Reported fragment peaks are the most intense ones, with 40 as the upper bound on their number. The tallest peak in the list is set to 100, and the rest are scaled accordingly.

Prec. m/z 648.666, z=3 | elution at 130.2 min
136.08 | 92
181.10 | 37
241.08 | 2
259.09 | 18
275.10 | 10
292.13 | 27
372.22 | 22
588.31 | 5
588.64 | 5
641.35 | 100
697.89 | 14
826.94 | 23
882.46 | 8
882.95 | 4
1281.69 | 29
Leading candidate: YQEELPGLERPPYPGAK 0.90
Elemental formula: C89H134N22O27; Explained intensity: 85%; Cleavages seen: 4 of 16; Source protein: Probable Fe(2+)-trafficking protein (PP_0285, Q88R49); Location: 10-26; Protein's organism: Pseudomonas putida; Residues whose order the peaks leave open: Y1-Q2, P6-Y13, P14-K17
Assigned peaks: 136.08 Imm-Y, 241.08 internal EE-H2O, 259.09 internal EE, 275.10 b2-NH3, 292.13 b2, 372.22 y4, 641.35 y12++, 697.89 y13++, 826.94 y15++, 1281.69 y12

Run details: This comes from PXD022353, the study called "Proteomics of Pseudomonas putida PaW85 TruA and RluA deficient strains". Sample species: Pseudomonas putida KT2440. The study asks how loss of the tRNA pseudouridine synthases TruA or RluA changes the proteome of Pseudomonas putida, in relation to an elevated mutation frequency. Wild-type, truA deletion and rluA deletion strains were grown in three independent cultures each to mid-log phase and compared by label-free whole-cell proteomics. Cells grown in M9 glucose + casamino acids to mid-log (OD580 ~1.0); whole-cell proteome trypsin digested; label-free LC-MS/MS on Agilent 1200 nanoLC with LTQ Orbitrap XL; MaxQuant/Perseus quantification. Sample details: strain: PaW85 (KT2440 isogenic); material: whole cells; genotype: truA deletion; medium: M9 glucose + casamino acids; time: mid-log phase. Cleavage enzyme: trypsin. MS used: LTQ Orbitrap XL.